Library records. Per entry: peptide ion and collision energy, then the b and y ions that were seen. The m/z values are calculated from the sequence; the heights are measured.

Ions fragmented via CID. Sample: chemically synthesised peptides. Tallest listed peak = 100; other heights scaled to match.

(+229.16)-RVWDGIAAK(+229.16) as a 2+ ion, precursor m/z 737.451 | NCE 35
344.731	3	y_5 2+
376.276	7	y_1
386.271	4	b_1
447.313	6	y_2
485.340	1	b_2
518.350	7	y_3
631.434	1	y_4
671.419	3	b_3
688.456	100	y_5
786.446	97	b_4
803.482	4	y_6
843.467	1	b_5
956.552	2	b_6
989.562	3	y_7
1027.589	3	b_7
1088.630	6	y_8
1098.626	4	b_8

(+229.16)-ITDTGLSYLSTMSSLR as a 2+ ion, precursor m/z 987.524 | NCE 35
343.254	15	b_1
444.302	7	b_2
462.267	4	y_4
559.329	83	b_3
572.787	4	y_10 2+
593.308	4	y_5
660.377	11	b_4
694.355	6	y_6
717.398	17	b_5
781.387	15	y_7
816.401	1	y_15 2+
830.482	20	b_6
894.471	11	y_8
917.514	15	b_7
1057.535	14	y_9
1080.578	13	b_8
1144.567	28	y_10
1193.661	17	b_9
1257.651	8	y_11
1280.694	6	b_10
1314.672	23	y_12
1381.741	3	b_11
1415.720	100	y_13
1512.782	6	b_12
1530.747	14	y_14
1599.814	6	b_13
1631.795	51	y_15
1686.846	1	b_14
1799.930	10	b_15

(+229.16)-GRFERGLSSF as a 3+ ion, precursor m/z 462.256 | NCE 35
166.086	57	y_1
222.150	29	b_2 2+
253.118	29	y_2
340.150	29	y_3
360.206	57	b_4 2+
398.203	86	y_7 2+
438.256	29	b_5 2+
523.309	14	b_7 2+
549.788	100	y_9 2+
566.825	14	b_8 2+
610.341	29	b_9 2+
666.357	29	y_6

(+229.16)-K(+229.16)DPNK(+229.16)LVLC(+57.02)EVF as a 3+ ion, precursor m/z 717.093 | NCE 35
294.218	1	b_1 2+
351.731	100	b_2 2+
587.428	3	b_1
635.908	6	b_5 2+
667.312	3	y_5
692.450	7	b_6 2+
702.455	9	b_2
741.984	26	b_7 2+
798.526	10	b_8 2+
799.508	13	b_3
878.542	4	b_9 2+
879.464	4	y_7
913.551	3	b_4
943.063	35	b_10 2+
992.597	6	b_11 2+
1447.818	17	y_10

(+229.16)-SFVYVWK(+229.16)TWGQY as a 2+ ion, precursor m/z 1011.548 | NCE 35
317.202	6	b_1
464.271	16	b_2
553.241	3	y_4
563.339	22	b_3
599.316	1	y_7 2+
648.851	3	y_8 2+
654.288	7	y_5
684.908	25	b_7 2+
726.402	35	b_4
730.382	4	y_9 2+
735.431	39	b_8 2+
779.916	4	y_10 2+
825.471	43	b_5
828.471	35	b_9 2+
853.451	10	y_11 2+
856.982	30	b_10 2+
921.011	100	b_11 2+
1197.625	52	y_7
1296.694	16	y_8
1368.808	22	b_7
1459.757	17	y_9
1469.856	4	b_8
1558.826	3	y_10
1705.894	3	y_11
1712.956	3	b_10

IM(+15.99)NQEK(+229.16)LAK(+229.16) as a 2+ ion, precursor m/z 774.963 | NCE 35
261.127	5	b_2
375.170	3	b_3
376.276	100	y_1
447.313	34	y_2
459.331	48	y_4 2+
495.268	6	b_6 2+
503.228	8	b_4
523.852	20	y_5 2+
551.810	3	b_7 2+
560.397	34	y_3
587.329	7	b_8 2+
587.882	27	y_6 2+
632.271	15	b_5
644.903	84	y_7 2+
718.421	46	y_8 2+
917.655	32	y_4
989.529	17	b_6
1046.697	14	y_5
1102.613	11	b_7
1173.650	41	b_8
1174.756	23	y_6
1288.799	5	y_7
1435.834	1	y_8

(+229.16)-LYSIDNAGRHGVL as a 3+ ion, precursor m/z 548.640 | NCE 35
231.170	4	y_2
288.192	4	y_3
319.690	4	y_6 2+
343.254	4	b_1
355.209	8	y_7 2+
412.230	27	y_8 2+
425.251	8	y_4
469.744	13	y_9 2+
506.318	15	b_2
526.286	6	y_10 2+
569.802	2	y_11 2+
581.352	4	y_5
593.350	37	b_3
610.335	31	b_9 2+
638.373	52	y_6
651.333	6	y_12 2+
678.865	60	b_10 2+
706.434	25	b_4
707.375	100	b_11 2+
709.410	19	y_7
756.910	38	b_12 2+
821.461	46	b_5
823.453	23	y_8
935.504	10	b_6
938.480	10	y_9

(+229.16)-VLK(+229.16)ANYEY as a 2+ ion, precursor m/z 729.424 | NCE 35
329.239	8	b_1
435.812	6	b_4 2+
442.323	4	b_2
492.834	26	b_5 2+
574.366	14	b_6 2+
638.887	100	b_7 2+
799.581	3	b_3
870.618	2	b_4
984.661	3	b_5
1016.525	6	y_6
1129.609	11	y_7
1147.724	1	b_6

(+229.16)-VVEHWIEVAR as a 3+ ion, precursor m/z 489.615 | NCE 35
175.119	3	y_1
246.156	2	y_2
329.239	2	b_1
345.224	12	y_3
347.708	70	b_4 2+
387.219	8	y_6 2+
428.307	6	b_2
440.748	59	b_5 2+
455.748	17	y_7 2+
474.267	61	y_4
497.290	8	b_6 2+
557.350	48	b_3
561.811	18	b_7 2+
569.804	1	y_9 2+
587.351	100	y_5
611.345	5	b_8 2+
646.864	2	b_9 2+
694.409	75	b_4
773.430	43	y_6
880.488	1	b_5

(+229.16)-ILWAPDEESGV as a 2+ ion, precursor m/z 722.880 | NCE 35
262.140	6	y_3
343.254	10	b_1
391.182	4	y_4
456.338	15	b_2
520.225	2	y_5
635.252	55	y_6
642.418	74	b_3
713.455	100	b_4
732.305	45	y_7
803.342	58	y_8
810.508	1	b_5
925.534	5	b_6
989.421	12	y_9
1054.577	12	b_7
1102.505	12	y_10
1183.620	24	b_8
1270.652	4	b_9
1327.673	3	b_10

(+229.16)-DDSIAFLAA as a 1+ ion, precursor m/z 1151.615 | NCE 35
345.197	2	b_1
460.224	13	b_2
547.256	8	b_3
660.340	20	b_4
731.377	40	b_5
878.446	79	b_6
991.530	100	b_7
1062.567	77	b_8

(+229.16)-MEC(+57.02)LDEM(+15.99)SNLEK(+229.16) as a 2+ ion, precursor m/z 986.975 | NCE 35
361.211	6	b_1
376.276	23	y_1
490.253	17	b_2
505.318	13	y_2
618.402	8	y_3
650.284	11	b_3
732.445	8	y_4
763.368	14	b_4
819.477	15	y_5
878.395	100	b_5
966.513	9	y_6
1007.438	21	b_6
1095.555	39	y_7
1154.473	6	b_7
1210.582	10	y_8
1241.505	3	b_8
1323.666	5	y_9
1355.548	4	b_9
1468.632	7	b_10
1483.697	11	y_10
1597.675	19	b_11
1612.740	5	y_11

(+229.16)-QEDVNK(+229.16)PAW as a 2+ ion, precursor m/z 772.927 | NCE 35
358.229	12	b_1
373.187	5	y_3
472.282	5	y_6 2+
487.271	18	b_2
529.795	4	y_7 2+
586.837	100	b_6 2+
602.298	96	b_3
635.364	17	b_7 2+
670.882	81	b_8 2+
701.367	16	b_4
730.445	27	y_4
815.410	18	b_5
844.488	16	y_5
943.556	79	y_6
1058.583	22	y_7
1172.668	16	b_6
1187.626	18	y_8

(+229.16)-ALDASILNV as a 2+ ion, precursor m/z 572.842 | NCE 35
232.129	27	y_2
301.207	5	b_1
345.213	23	y_3
414.291	12	b_2
458.297	33	y_4
529.318	20	b_3
545.329	52	y_5
600.355	7	b_4
616.366	2	y_6
687.387	18	b_5
731.393	2	y_7
800.472	100	b_6
913.556	77	b_7
1027.599	3	b_8